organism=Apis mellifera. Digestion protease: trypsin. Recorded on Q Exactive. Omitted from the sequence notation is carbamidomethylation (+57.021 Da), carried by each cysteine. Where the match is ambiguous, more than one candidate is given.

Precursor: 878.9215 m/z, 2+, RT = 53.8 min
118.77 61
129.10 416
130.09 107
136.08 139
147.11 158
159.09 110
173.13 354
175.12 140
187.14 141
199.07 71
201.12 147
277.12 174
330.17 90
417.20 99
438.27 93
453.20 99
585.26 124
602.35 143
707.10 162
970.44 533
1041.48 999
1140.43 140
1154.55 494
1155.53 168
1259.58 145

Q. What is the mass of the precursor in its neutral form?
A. 1755.828 Da, obtained as 2 × (m/z − 1.00728).

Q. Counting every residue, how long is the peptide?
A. Length: 16 residues.

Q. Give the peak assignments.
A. [(147.11, "y1"), (438.27, "y3"), (970.44, "y9"), (1041.48, "y10"), (1154.55, "y11"), (201.12, "b2"), (330.17, "b3"), (417.20, "b4"), (129.10, "y1-H2O"), (130.09, "y1-NH3"), (585.26, "b5-H2O"), (173.13, "a2"), (136.08, "imm. Y"), (159.09, "imm. W")]

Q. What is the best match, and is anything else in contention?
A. SLESWIAGDTSGDYKK (0.99)

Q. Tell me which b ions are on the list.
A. b2, b3 and b4.

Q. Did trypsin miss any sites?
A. 1 missed: after K15.

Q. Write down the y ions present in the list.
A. y1, y3, y9, y10 and y11.